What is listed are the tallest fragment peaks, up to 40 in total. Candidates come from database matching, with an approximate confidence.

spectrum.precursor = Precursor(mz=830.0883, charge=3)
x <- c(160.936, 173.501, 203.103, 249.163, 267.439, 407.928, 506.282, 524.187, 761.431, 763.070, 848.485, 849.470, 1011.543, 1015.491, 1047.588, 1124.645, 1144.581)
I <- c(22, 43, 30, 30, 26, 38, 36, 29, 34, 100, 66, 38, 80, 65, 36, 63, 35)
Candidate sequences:
* TTPPVLDSDGSFFLYSK(cm)LTVDK (confidence 35%)
* none of these (confidence 65%)
Observed mass: 2487.243 Da
Matched peaks:
b2 203.103
y6 761.431
y7 848.485
y8 1011.543

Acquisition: Enzyme: trypsin. Instrument used: Orbitrap Fusion.